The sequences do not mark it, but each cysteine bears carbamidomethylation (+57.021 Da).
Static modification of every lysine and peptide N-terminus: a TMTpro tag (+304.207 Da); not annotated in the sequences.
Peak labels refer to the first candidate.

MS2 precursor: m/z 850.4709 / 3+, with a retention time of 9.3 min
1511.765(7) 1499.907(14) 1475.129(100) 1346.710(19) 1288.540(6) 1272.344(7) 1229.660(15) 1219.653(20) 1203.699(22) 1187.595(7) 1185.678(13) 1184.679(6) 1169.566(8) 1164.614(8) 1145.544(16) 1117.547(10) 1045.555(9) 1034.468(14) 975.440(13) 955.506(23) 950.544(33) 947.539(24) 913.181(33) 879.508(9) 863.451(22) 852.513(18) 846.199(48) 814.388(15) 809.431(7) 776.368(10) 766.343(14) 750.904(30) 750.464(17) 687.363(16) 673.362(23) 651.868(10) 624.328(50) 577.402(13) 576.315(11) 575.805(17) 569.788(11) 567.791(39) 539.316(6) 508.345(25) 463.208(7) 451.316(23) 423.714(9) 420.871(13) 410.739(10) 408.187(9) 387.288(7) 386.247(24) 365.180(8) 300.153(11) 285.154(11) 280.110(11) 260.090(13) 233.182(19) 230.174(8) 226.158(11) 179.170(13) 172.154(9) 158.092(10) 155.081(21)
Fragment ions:
* 451.316 = y1
* 508.345 = y2
* 750.464 = y4
* 879.508 = y5
* 950.544 = y6
* 1203.699 = y9
* 863.451 = b5
* 567.791 = b8++
* 624.328 = b9++
* 1346.710 = b10
* 750.904 = b12++
* 1185.678 = y9-H2O
* 423.714 = b5-NH3++
* 1117.547 = b8-NH3
* 1229.660 = b9-H2O
* 300.153 = internal VAE
Call: GRDTEAAELVPGVAELEGK (secure, 99%)
PTMs: only the fixed ones | Calculated mass: 2548.3994 Da | Bonds covered: 10 of 18 | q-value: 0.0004 | Source protein: Periaxin (PRX, Q9BXM0) | Precursor neutral mass: 2548.391 Da | Order not shown by the fragments: G1-E5, A6-E8, P11-G12, L16-E17

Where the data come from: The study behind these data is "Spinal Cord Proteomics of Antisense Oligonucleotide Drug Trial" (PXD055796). Biological source: Homo sapiens. Recorded for this sample: run type: fraction series; material: spinal cord tissue; extract: high-pH reversed-phase peptide fraction; fraction: 58. Digestion protease: trypsin. Instrument: Orbitrap Astral (fragmentation by HCD).